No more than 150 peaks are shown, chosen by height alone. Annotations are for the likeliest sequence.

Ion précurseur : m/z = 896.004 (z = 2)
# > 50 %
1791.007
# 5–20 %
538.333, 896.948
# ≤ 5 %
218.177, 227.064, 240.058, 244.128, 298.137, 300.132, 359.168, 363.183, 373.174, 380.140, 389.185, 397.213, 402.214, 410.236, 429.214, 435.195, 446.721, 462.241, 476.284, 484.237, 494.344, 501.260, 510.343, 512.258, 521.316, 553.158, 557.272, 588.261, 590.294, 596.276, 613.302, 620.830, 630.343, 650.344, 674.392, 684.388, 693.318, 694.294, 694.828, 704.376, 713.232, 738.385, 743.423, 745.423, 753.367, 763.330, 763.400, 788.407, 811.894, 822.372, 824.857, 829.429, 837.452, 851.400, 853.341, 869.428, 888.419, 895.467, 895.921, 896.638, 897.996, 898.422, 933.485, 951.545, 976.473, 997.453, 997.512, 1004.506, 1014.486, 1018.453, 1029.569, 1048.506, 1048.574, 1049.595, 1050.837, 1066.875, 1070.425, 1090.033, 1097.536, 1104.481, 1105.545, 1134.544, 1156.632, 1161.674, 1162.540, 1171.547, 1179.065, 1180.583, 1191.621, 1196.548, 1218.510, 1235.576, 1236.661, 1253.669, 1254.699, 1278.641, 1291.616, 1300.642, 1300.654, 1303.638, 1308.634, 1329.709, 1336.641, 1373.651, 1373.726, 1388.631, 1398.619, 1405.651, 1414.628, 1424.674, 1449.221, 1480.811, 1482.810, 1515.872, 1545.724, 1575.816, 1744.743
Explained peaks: nothing assigned
Best match: unassigned

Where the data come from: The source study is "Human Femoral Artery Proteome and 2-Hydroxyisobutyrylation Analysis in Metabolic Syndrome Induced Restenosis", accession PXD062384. Organism(s): Homo sapiens. Cleavage enzyme: trypsin. What were the spectra measured on? timsTOF Pro. Fragment peaks have been charge-reduced to 1+ wherever their charge could be determined.